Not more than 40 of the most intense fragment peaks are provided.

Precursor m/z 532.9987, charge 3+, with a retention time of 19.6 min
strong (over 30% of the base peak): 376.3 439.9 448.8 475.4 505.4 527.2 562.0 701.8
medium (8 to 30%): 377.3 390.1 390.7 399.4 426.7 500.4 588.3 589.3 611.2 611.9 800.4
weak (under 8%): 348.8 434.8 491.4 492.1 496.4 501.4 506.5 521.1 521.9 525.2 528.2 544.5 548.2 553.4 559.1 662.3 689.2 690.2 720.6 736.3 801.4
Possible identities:
* [TMT6plex]-SGGQHTVLLVK[TMT6plex] (99%)
PTMs: a TMT 6/10/11-plex tag on the N-terminus and a TMT 6/10/11-plex tag on K11; Theoretical neutral mass: 1595.9765 Da; Error: -1.4 ppm; Explained intensity: 78%; Cleavages seen: 7 of 10; Protein: Regulator of chromosome condensation (RCC1, P18754); Protein positions: 406-416; Measured neutral mass: 1595.974 Da; Termini: one end was not made by the enzyme
Interpreted peaks: 376.3 (y1 +K[TMT6plex]) | 475.4 (y2 +V) | 588.3 (y3 +L) | 800.4 (y5 +VL) | 559.1 (b4) | 348.8 (b5^2 +H) | 399.4 (b6^2 +T) | 448.8 (b7^2 +V) | 505.4 (b8^2 +L) | 562.0 (b9^2 +L) | 611.2 (b10^2 +V) | 439.9 (b7-H2O^2) | 390.1 (b6-H2O^2 or y8^3) | 527.2 (p-H2O^3) | 377.3 (y1+i) | 589.3 (y3+i) | 801.4 (y5+i)

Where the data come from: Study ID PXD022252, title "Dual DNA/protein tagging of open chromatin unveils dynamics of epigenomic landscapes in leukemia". The specimen is from Homo sapiens. Sample conditions: material: nuclear lysate; extract: streptavidin enrichment of biotin-tagged chromatin proteins. Digestion of the proteins employed trypsin. Instrument: LTQ Orbitrap (fragmentation by CID). Expect fragment mass errors of up to 0.5 m/z.